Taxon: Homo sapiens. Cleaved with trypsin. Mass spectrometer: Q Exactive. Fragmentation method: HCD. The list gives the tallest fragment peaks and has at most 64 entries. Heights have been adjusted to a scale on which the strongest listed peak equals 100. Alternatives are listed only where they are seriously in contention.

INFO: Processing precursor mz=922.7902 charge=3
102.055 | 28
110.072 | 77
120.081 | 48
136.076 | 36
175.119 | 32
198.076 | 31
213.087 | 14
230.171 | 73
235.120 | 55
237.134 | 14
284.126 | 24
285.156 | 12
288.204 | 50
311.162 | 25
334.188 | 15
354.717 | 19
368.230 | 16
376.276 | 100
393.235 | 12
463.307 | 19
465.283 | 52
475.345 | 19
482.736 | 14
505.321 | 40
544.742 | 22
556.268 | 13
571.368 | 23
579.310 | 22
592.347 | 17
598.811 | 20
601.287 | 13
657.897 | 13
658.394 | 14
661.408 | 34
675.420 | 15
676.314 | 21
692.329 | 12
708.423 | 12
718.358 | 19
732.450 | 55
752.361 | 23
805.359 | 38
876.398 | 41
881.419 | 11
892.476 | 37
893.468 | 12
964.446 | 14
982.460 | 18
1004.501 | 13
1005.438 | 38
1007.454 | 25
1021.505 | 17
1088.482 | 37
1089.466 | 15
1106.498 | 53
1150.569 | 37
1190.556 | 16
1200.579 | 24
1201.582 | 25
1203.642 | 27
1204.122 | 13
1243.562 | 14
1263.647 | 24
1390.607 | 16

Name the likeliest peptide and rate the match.
1. [TMT6plex]-MAEDEAETIGNLIEEC[Carbamidomethyl]GGLEK[TMT6plex] (prob. 99%)

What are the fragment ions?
[(102.055, "immonium E"), (230.171, "tag ion"), (285.156, "internal IGN"), (376.276, "y1"), (505.321, "y2"), (658.394, "y4-17"), (675.420, "y4"), (676.314, "b4"), (732.450, "y5"), (805.359, "b5"), (876.398, "b6"), (892.476, "y6"), (1004.501, "y7-17"), (1005.438, "b7"), (1021.505, "y7"), (1088.482, "b8-18"), (1106.498, "b8"), (1150.569, "y8"), (1201.582, "b9-18"), (1263.647, "y9")]

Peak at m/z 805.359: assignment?
That's b5 at m/z 805.359, in other words the first 5 residues (MAEDE), charge 1+.

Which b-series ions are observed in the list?
b4, b5, b6, b7 and b8.